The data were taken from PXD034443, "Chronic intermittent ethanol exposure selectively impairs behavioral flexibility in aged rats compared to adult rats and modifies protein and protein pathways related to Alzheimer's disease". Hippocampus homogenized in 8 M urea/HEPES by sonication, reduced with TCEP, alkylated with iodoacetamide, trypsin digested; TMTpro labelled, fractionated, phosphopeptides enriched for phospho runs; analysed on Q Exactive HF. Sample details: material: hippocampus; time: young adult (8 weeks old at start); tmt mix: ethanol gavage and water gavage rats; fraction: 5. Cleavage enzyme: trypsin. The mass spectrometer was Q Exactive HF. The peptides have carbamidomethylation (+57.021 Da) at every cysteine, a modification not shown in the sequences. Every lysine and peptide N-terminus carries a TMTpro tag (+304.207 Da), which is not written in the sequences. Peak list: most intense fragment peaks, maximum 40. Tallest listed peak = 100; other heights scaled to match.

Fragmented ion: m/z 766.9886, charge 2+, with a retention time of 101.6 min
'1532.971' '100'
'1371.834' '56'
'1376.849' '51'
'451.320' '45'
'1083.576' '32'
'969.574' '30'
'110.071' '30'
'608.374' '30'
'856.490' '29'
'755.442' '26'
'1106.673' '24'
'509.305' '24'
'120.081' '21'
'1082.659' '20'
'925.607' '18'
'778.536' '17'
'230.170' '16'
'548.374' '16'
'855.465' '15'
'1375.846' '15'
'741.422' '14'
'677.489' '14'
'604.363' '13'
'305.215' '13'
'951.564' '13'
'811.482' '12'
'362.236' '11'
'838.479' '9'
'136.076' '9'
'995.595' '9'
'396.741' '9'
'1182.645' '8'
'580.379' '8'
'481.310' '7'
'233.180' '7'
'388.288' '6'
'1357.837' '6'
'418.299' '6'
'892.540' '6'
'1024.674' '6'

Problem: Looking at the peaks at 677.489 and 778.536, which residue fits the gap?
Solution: Observed 101.047, residue mass 101.048, matched to threonine (T).

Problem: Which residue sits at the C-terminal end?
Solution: K (lysine).

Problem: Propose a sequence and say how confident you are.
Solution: GFVFTLIK
Certainty: firm, 99%
Not ruled out: none

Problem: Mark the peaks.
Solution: 451.320 is y(1), 677.489 is y(3), 778.536 is y(4), 925.607 is y(5), 1024.674 is y(6), 362.236 is b(1), 509.305 is b(2), 608.374 is b(3), 755.442 is b(4), 856.490 is b(5), 969.574 is b(6), 1082.659 is b(7), 838.479 is b(5)-H2O, 951.564 is b(6)-H2O, 481.310 is a(2), 580.379 is a(3), 1532.971 is parent, 120.081 is imm F, 305.215 is whole tag

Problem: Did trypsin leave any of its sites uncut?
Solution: No site was missed.

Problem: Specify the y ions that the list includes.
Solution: y1, y3, y4, y5 and y6.